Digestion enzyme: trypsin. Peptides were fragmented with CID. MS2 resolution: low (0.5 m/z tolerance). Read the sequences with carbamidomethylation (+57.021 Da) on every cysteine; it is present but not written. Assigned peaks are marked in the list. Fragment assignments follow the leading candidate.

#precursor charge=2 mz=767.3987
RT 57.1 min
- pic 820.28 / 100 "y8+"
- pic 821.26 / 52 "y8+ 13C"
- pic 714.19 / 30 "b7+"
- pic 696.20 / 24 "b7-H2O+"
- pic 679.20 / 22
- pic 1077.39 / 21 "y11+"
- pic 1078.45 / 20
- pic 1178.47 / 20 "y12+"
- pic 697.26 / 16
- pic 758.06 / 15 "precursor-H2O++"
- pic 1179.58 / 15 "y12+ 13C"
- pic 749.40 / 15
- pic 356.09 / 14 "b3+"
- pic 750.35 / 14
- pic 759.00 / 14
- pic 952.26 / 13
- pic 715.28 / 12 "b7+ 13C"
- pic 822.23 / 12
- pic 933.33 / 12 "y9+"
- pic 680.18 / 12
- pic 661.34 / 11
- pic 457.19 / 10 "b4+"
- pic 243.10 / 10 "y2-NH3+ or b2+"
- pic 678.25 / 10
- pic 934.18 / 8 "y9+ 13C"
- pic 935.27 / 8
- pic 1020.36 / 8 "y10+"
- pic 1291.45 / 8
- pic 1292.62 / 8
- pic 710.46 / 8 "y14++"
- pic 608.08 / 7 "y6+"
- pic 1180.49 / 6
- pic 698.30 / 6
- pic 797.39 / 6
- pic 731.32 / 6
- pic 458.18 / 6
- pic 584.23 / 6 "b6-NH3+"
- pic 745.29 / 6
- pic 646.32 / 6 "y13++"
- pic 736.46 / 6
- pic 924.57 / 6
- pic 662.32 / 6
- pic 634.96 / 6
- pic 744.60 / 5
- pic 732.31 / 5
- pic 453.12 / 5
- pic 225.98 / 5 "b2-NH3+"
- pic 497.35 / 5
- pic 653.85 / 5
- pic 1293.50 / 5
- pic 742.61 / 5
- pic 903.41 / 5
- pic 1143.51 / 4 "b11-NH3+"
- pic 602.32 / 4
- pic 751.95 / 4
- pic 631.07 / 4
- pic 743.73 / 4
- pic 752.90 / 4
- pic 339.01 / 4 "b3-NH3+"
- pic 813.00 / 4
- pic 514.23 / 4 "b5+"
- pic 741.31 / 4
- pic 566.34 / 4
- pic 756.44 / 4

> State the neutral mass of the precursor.
First m/z − 1.00728, then × 2: 1532.783 Da.

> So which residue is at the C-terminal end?
Lysine, K.

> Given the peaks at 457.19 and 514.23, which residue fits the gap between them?
Measured gap 57.04 versus residue mass 57.02: a match to glycine (G).

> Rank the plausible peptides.
NQLTGSIPDSFGGLK (secure)